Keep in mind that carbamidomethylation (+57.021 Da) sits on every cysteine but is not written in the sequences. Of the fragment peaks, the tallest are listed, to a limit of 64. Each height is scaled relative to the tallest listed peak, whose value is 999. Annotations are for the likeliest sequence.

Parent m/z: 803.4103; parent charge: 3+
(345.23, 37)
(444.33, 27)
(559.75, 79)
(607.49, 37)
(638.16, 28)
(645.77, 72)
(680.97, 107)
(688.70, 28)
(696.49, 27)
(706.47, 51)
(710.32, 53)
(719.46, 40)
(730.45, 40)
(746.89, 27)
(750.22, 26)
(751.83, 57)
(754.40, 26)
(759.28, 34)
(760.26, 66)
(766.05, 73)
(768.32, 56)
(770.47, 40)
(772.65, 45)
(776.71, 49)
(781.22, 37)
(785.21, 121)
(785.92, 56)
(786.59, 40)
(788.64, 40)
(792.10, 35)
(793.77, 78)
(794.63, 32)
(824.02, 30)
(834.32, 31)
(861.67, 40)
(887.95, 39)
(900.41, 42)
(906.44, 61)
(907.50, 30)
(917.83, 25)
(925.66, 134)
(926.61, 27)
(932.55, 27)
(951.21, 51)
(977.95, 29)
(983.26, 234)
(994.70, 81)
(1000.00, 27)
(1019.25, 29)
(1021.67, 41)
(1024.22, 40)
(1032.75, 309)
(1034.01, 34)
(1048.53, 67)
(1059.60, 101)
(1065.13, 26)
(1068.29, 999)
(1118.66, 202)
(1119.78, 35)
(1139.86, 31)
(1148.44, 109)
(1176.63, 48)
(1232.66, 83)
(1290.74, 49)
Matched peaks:
mz,ion
345.23,b3
444.33,b4
607.49,y5
680.97,y12++
706.47,y6
730.45,y13++
785.21,b7-NH3
861.67,y15++
925.66,y16++
983.26,y17++
1021.67,y9
1032.75,y18++
1048.53,b9
1068.29,y19++
1118.66,y10
1119.78,y10 iso1
1148.44,y20++
1176.63,b10
1232.66,y11
1290.74,b11
Shortlist:
1. ICAVDQDFVKNPDVTVEAFLK (0.99)
Mods: only the fixed ones | Error: -0.1 ppm | Matched intensity: 59% | Backbone bonds with an ion: 13 of 20 | Species: Staphylococcus aureus | Measured neutral mass: 2407.209 Da | Order not fixed by the main ion series: D7-F8, D13-T15, E17-K21

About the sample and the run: The sample originates from Staphylococcus aureus subsp. aureus str. Newman. The digest was prepared with trypsin. Fragmentation was carried out by CID. Fragment masses are of low resolution, good to about 0.5 m/z.